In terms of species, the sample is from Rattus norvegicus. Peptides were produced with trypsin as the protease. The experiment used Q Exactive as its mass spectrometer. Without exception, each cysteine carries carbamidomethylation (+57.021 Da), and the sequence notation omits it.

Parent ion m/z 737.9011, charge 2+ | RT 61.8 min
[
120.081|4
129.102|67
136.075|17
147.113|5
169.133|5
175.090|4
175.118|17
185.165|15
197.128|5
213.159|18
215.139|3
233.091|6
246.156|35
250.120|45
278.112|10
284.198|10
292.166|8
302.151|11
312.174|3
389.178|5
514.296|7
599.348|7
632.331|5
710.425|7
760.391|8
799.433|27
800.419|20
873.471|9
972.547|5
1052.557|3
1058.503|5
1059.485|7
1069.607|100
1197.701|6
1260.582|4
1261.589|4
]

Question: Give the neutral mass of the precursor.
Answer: 1473.788 Da [(m/z − 1.00728) × 2].

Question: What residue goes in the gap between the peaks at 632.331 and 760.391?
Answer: The spacing of 128.060 matches glutamine (Q), whose residue mass is 128.059.

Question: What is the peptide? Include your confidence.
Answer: NYKPVLQTIGDAR
ID confidence: near certain
Runners-up: -

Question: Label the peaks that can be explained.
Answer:
y10 1069.607
a2 250.120
y2 246.156
internal VL 213.159
Y immonium 136.075
y1 175.118
internal VL-28 185.165
b2 278.112
y8 873.471
y7 760.391
internal YK 292.166
y11(2+) 599.348
y11 1197.701
b3-17 389.178
internal PV-28 169.133
y9 972.547
internal PV 197.128
y6 632.331
internal TI 215.139
y10-17 1052.557

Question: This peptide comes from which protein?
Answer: Neutral cholesterol ester hydrolase 1 (Nceh1, B2GV54), residues 299 to 311 (not unique: other genes encoding it, 1).

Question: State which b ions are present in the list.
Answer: b2.

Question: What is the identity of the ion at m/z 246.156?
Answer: The peak at m/z 246.156 is the ion y2, which here means the last 2 residues (AR), charge 1+.